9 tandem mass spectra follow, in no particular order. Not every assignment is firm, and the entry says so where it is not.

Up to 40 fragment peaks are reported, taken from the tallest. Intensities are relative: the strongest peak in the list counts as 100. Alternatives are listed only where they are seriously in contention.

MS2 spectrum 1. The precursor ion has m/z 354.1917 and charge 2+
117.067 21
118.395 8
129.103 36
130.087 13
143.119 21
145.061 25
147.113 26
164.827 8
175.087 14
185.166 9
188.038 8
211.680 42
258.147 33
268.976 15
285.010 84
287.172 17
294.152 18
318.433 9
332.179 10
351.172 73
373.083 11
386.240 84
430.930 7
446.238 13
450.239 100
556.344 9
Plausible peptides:
- SGIVGM[+15.9949]K	high, 90%
Mods: oxidation on M6
Intensity explained: 64%
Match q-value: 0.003
Measured neutral mass: 706.369 Da
Stretches of unproven order: S1-G2
Annotated peaks: {"a2+": 117.07, "y1-H2O+": 129.10, "y1-NH3+": 130.09, "b2+": 145.06, "y1+": 147.11, "b3+": 258.15, "y3-CH4SO+": 287.17, "y2+": 294.15, "y3+": 351.17, "y4-CH4SO+": 386.24, "y4+": 450.24, "y6-CH4SO+": 556.34}

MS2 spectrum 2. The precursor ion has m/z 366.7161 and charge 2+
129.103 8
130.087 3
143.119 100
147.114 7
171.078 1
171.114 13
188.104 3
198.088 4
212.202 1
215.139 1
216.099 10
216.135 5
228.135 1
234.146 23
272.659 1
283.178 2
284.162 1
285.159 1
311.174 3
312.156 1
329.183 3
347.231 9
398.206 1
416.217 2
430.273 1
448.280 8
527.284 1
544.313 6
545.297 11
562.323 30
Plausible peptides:
- GLNTLSK	high, 85%
- anything else	very low, 15%
Mods: none
Intensity explained: 97%
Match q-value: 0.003
Measured neutral mass: 731.418 Da
Stretches of unproven order: G1-L2
Annotated peaks: {"y1-H2O+": 129.10, "y1-NH3+": 130.09, "a2+": 143.12, "y1+": 147.11, "b2+": 171.11, "int. NT-CO": 188.10, "int. NT-H2O": 198.09, "int. TL": 215.14, "int. NT": 216.10, "y2-H2O+": 216.14, "int. LN": 228.14, "y2+": 234.15, "y5-H2O++": 272.66, "b3+": 285.16, "int. LNT-H2O": 311.17, "int. LNT": 329.18, "y3+": 347.23, "int. NTLS": 416.22, "y4-H2O+": 430.27, "y4+": 448.28, "y5-H2O+": 544.31, "y5-NH3+": 545.30, "y5+": 562.32}

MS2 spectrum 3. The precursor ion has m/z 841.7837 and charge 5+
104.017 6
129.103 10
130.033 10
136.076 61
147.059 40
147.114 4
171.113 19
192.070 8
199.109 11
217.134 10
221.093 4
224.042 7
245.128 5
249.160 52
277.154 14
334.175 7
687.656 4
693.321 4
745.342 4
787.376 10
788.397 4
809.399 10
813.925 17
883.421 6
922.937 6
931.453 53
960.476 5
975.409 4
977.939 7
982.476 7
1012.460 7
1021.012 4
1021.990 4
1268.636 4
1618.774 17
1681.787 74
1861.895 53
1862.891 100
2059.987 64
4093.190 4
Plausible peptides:
- LYGASNDIDYPHMMIYSC[+71.0371]PTPFYADRPIDHDEMKK	high, 90%
Measured neutral mass: 4203.882 Da
Annotated peaks: {"y1-H2O+": 129.10, "Y immonium": 136.08, "y1+": 147.11, "int. PT-CO": 171.11, "int. PT": 199.11, "int. PF-CO": 217.13, "int. YG": 221.09, "int. PF": 245.13, "a2+": 249.16, "b2+": 277.15, "b3+": 334.18, "y18+++": 745.34, "y6+": 787.38, "y13++": 809.40, "y15-NH3++": 922.94, "y15++": 931.45, "b17-NH3++": 977.94, "y17-NH3++": 1021.99, "y10+": 1268.64, "y15+": 1861.90, "y15+ iso1": 1862.89, "y17+": 2059.99}

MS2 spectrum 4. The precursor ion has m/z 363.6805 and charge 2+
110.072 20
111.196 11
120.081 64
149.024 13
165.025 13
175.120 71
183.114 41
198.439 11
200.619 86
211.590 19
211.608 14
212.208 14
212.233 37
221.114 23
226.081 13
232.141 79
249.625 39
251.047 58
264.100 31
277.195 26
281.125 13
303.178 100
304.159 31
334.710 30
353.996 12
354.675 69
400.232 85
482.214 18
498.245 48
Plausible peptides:
- [-17.0265]-QNTPAGR	moderate, 80%
- anything else	very low, 20%
Measured neutral mass: 725.346 Da
Annotated peaks: {"y1+": 175.12, "y4++": 200.62, "b2+": 226.08, "y2+": 232.14, "y3+": 303.18, "p-H2O++": 354.68, "y4+": 400.23}

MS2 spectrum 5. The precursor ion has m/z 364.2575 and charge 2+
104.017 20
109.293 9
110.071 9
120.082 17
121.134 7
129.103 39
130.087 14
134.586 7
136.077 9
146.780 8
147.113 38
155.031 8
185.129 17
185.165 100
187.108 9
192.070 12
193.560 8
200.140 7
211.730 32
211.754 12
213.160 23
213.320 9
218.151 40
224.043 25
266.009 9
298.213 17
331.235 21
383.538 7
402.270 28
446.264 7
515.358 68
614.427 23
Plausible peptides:
- LVLAIAK	very high, 98%
Mods: none
Intensity explained: 66%
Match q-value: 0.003
Measured neutral mass: 726.500 Da
Stretches of unproven order: none
Annotated peaks: {"y1-H2O+": 129.10, "y1-NH3+": 130.09, "y1+": 147.11, "int. LA": 185.13, "a2+": 185.17, "y2-H2O+": 200.14, "b2+": 213.16, "y2+": 218.15, "int. LAI": 298.21, "y3+": 331.24, "y4+": 402.27, "y5+": 515.36, "y6+": 614.43}

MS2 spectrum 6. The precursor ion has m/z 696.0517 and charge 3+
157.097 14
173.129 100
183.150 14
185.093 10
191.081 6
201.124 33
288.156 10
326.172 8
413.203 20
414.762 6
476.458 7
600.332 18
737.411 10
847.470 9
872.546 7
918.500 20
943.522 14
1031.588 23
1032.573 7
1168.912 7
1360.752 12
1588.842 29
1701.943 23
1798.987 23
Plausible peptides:
- SLSSSVYVVK[+42.0106]AQIHAGGRGK	low, 55%
- SLSSSVYVVKAQIHAGGRGK[+42.0106]	very low, 5%
- anything else	low, 40%
The fragments leave the site open.
Measured neutral mass: 2085.133 Da
Annotated peaks under the best match: {"a2+": 173.13, "b2+": 201.12, "b3+": 288.16, "y17+++": 600.33, "y16-H2O++": 847.47, "y18++": 943.52, "y17+": 1798.99}

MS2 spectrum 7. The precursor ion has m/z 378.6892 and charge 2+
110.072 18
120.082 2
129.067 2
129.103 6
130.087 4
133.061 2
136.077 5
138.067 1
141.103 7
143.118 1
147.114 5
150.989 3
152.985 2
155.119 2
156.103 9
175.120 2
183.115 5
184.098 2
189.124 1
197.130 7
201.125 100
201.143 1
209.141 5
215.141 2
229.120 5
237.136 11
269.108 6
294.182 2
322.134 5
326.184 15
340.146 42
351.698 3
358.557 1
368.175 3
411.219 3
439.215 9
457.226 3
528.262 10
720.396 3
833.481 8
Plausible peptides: unknown
Measured neutral mass: 755.364 Da

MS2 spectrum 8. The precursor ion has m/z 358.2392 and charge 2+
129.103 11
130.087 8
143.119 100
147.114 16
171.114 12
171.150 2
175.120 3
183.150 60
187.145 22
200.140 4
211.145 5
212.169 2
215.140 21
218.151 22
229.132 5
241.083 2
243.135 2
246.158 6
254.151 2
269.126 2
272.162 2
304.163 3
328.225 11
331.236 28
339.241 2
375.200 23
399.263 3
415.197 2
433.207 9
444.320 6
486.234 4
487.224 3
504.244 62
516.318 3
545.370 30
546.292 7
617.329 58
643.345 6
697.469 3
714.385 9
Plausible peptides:
- GITILAK	high, 85%
- anything else	very low, 15%
Mods: none
Intensity explained: 44%
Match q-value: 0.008
Measured neutral mass: 714.464 Da
Stretches of unproven order: G1-I2
Annotated peaks: {"y1-H2O+": 129.10, "y1-NH3+": 130.09, "a2+": 143.12, "y1+": 147.11, "b2+": 171.11, "y2-H2O+": 200.14, "y2+": 218.15, "b3-H2O+": 254.15, "b3+": 272.16, "int. ITI": 328.23, "y3+": 331.24, "int. TILA": 399.26, "y4+": 444.32, "y5+": 545.37}

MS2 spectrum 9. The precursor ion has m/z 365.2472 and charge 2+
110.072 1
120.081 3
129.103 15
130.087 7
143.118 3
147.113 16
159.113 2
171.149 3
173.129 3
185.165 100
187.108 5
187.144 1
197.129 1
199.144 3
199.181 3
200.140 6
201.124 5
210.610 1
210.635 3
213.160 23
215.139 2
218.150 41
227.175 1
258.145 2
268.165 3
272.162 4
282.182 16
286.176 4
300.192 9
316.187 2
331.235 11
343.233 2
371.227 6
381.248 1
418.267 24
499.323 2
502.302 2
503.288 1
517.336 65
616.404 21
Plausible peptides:
- LVVSIAK	very high, 98%
Mods: none
Intensity explained: 89%
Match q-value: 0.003
Measured neutral mass: 728.480 Da
Stretches of unproven order: none
Annotated peaks: {"y1-H2O+": 129.10, "y1-NH3+": 130.09, "y1+": 147.11, "int. VS-CO": 159.11, "int. VV-CO": 171.15, "a2+": 185.17, "int. VS": 187.11, "int. VV": 199.14, "y2-H2O+": 200.14, "y2-NH3+": 201.12, "b2+": 213.16, "y2+": 218.15, "int. VVS-H2O": 268.17, "int. SIA": 272.16, "int. VVS": 286.18, "y6-NH3++": 300.19, "y3+": 331.24, "int. VSIA": 371.23, "b4-H2O+": 381.25, "y4+": 418.27, "y5-H2O+": 499.32, "y5+": 517.34, "y6+": 616.40}

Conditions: The sample analysed here came from Bacillus subtilis subsp. subtilis str. 168. Protease used: trypsin. The spectra were recorded on Q Exactive.